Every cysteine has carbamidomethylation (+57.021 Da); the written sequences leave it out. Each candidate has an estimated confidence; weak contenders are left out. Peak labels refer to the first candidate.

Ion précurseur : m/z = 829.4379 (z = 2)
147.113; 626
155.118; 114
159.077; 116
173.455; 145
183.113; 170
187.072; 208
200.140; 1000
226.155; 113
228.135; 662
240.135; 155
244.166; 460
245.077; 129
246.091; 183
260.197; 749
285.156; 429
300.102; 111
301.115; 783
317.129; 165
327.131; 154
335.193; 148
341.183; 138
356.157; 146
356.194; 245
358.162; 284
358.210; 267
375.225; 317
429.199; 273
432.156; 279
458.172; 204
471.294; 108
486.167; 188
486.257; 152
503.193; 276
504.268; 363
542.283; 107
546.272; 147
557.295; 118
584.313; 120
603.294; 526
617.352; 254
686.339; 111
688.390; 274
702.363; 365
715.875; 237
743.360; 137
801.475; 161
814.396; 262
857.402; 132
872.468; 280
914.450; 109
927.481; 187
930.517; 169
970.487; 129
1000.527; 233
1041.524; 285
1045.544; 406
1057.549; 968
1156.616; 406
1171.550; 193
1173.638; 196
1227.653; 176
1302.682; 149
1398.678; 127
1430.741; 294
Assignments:
| m/z | ion |
|---|---|
| 147.113 | y1 |
| 260.197 | y2 |
| 375.225 | y3 |
| 504.268 | y4 |
| 617.352 | y5 |
| 688.390 | y6 |
| 801.475 | y7 |
| 930.517 | y8 |
| 1045.544 | y9 |
| 1173.638 | y10 |
| 1302.682 | y11 |
| 1430.741 | y13 |
| 715.875 | y13^2+ |
| 228.135 | b2 |
| 285.156 | b3 |
| 356.194 | b4 |
| 857.402 | b8 |
| 970.487 | b9 |
| 1041.524 | b10 |
| 1398.678 | b13 |
| 486.257 | y4-H2O |
| 1156.616 | y10-NH3 |
| 200.140 | a2 |
| 245.077 | DE internal |
| 358.162 | DEL internal |
| 429.199 | DELA internal |
Best match: NLGAEKDELAIEDLK - 0.99
Monoisotopic mass: 1656.8570 Da
Precursor mass error: +2.5 ppm
Bonds covered: 13 of 14
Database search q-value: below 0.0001
From protein: Phenylalanine--tRNA ligase beta subunit (pheT, D5RE82)
Taxon: Fusobacterium nucleatum
Neutral mass: 1656.861 Da
Residues the ladder does not order: N1-L2

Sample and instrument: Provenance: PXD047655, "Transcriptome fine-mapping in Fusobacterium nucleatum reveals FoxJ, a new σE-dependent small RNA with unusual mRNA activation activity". Source organism: Fusobacterium nucleatum subsp. nucleatum ATCC 23726. Conditions of this sample: strain: ATCC 23726; material: cells; genome: NZ_CP028109.1. For digestion, trypsin was used. How were the spectra acquired? On Orbitrap Fusion, using HCD.